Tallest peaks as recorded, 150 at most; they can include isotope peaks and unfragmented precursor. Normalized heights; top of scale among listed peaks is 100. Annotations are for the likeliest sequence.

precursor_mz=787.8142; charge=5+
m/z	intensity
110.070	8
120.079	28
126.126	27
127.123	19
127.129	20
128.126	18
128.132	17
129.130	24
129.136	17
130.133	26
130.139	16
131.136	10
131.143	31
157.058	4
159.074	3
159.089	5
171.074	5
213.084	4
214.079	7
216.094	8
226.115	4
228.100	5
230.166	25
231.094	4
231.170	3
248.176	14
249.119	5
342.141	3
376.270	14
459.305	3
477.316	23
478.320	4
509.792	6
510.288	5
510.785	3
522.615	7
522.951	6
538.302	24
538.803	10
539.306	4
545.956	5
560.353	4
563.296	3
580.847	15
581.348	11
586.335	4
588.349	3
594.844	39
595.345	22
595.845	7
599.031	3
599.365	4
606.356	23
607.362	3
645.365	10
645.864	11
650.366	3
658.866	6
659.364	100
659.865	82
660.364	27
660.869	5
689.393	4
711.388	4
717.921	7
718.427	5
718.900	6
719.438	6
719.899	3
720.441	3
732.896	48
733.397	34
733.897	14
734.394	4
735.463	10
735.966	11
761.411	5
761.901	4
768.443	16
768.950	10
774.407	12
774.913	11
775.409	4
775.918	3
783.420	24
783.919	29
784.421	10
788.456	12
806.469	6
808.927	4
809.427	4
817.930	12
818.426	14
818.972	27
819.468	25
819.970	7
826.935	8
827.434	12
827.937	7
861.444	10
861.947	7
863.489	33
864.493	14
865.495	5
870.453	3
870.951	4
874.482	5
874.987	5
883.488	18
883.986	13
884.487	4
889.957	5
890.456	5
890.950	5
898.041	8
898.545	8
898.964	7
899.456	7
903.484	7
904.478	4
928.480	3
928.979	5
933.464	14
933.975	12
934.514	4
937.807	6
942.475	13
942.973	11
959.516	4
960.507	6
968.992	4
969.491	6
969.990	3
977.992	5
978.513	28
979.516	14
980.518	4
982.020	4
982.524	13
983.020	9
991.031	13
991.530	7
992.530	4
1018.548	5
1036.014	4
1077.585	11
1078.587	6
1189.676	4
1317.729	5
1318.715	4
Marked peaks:
y1+: 376.270
y2+: 477.316
y3+: 606.356
y4+: 719.438
y5+: 806.469
y6+: 863.489
y7+: 978.513
y8+: 1077.585
y9++: 717.921
y10++: 768.443
y11++: 818.972
y12++: 883.488
y14++: 991.031
b5++: 509.792
b6++: 538.302
b7++: 594.844
b8+: 1317.729
b8++: 659.364
b9++: 732.896
b10++: 783.420
b11++: 826.935
b12++: 870.453
b13++: 898.964
b14++: 942.475
b15++: 977.992
y2-H2O+: 459.305
y3-H2O+: 588.349
y7-H2O+: 960.507
y12-H2O++: 874.482
y14-H2O++: 982.020
y14-NH3++: 982.524
b7-NH3++: 586.335
b10-H2O++: 774.407
b11-H2O++: 817.930
b11-NH3++: 818.426
b12-H2O++: 861.444
b13-H2O++: 889.957
b14-H2O++: 933.464
b15-H2O++: 968.992
int SA: 159.074
int TE-H2O: 213.084
int NT: 216.094
int TE: 231.094
int FT: 249.119
int TTK(tmt): 560.353
int ETTK(tmt): 689.393
imm(F): 120.079
tag ion: 230.166
reporter ion: 126.126
reporter ion: 127.123
reporter ion: 127.129
reporter ion: 128.126
reporter ion: 128.132
reporter ion: 129.130
reporter ion: 129.136
reporter ion: 130.133
reporter ion: 130.139
reporter ion: 131.136
reporter ion: 131.143
tag ion iso1: 231.170
y2+ iso1: 478.320
b6++ iso1: 538.803
b6++ iso2: 539.306
b7++ iso1: 595.345
b7++ iso2: 595.845
y3+ iso1: 607.362
b8++ iso1: 659.865
b8++ iso2: 660.364
b8++ iso3: 660.869
y9++ iso1: 718.427
y4+ iso1: 720.441
b9++ iso1: 733.397
b9++ iso2: 733.897
b9++ iso3: 734.394
y10++ iso1: 768.950
b10-H2O++ iso1: 774.913
b10-H2O++ iso2: 775.409
b10++ iso1: 783.919
b10++ iso2: 784.421
y11++ iso1: 819.468
y11++ iso2: 819.970
b11++ iso1: 827.434
b11++ iso2: 827.937
b12-H2O++ iso1: 861.947
y6+ iso1: 864.493
y6+ iso2: 865.495
b12++ iso1: 870.951
y12-H2O++ iso1: 874.987
y12++ iso1: 883.986
y12++ iso2: 884.487
b13-H2O++ iso1: 890.456
b13-H2O++ iso2: 890.950
b14++ iso1: 942.973
b15-H2O++ iso1: 969.491
b15-H2O++ iso2: 969.990
y7+ iso1: 979.516
y7+ iso2: 980.518
y14-NH3++ iso1: 983.020
y14++ iso1: 991.530
y8+ iso1: 1078.587
ID: (tmt)-TK(tmt)SENGLEFTSSGSANTETTK(tmt)VN(deam)GSLETK(tmt)
Estimated confidence: 99%
Modified residues: a TMT 6/10/11-plex tag on the N-terminus, a TMT 6/10/11-plex tag on K2, a TMT 6/10/11-plex tag on K21, deamidation on N23 and a TMT 6/10/11-plex tag on K29
Chemical formula: C156[13C]16H284N38[15N]4O61
Precursor mass error: -12.3 ppm
Bond coverage: 23 of 28
Protein: Non-selective voltage-gated ion channel VDAC1 (Vdac1, Q60932)
Position in protein: 46-74
Precursor neutral mass: 3934.035 Da

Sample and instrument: This one is from Mus musculus. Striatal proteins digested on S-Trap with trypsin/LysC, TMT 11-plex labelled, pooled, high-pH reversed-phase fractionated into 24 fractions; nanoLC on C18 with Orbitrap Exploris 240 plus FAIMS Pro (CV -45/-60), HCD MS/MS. Conditions of this sample: run type: fraction series; material: striatum; mixed conditions: vehicle + L-dopa and sitagliptin + L-dopa; fraction: fraction 05. Digestion protease: trypsin. Peptides were fragmented with HCD and the spectra were recorded on Orbitrap Exploris 240.